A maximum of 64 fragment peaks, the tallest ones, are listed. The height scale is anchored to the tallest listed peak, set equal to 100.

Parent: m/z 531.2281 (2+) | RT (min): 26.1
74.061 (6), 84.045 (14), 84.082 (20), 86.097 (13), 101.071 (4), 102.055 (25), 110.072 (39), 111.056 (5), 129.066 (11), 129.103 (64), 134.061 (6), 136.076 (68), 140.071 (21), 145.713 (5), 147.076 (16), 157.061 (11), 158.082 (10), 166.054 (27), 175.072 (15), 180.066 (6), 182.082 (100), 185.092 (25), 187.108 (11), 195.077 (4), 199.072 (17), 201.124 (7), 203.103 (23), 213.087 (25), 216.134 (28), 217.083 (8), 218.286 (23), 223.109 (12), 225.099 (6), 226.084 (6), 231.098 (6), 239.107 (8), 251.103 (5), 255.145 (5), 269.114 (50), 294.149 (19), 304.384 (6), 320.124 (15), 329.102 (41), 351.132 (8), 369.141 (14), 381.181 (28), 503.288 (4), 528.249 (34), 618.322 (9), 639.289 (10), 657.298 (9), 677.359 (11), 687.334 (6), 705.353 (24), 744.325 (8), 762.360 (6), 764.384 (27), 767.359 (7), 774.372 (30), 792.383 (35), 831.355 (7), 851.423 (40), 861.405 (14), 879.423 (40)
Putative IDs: {"ETSSEFSKM[Oxidation]": "99%"}
PTMs: oxidation on M9; Molecular formula: C43H68N10O19S; Error: +3.2 ppm; Share of listed intensity explained: 22%; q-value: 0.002; Protein match: Oxysterol-binding protein-related protein 3 (OSBPL3, Q9H4L5); Position in protein: 324-332; Organism: Homo sapiens; Neutral mass: 1060.442 Da; Residues whose order the peaks leave open: E1-T2
Annotation: {"T immonium": 74.06, "E-H2O immonium": 84.05, "K-NH3 immonium": 84.08, "a1": 102.06, "y1": 166.05, "a2": 203.10, "b2-H2O": 213.09, "b2": 231.10, "y2": 294.15, "y3": 381.18, "y4": 528.25, "y5-H2O": 639.29, "y5": 657.30, "y6": 744.33, "y7-CH4SO": 767.36, "y7": 831.36}

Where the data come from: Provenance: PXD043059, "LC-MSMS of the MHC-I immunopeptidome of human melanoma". This sample is of Homo sapiens origin. Recorded for this sample: extract: MHC class I immunoprecipitated peptides. Sample preparation did not include digestion with a protease. Acquisition instrument: orbitrap.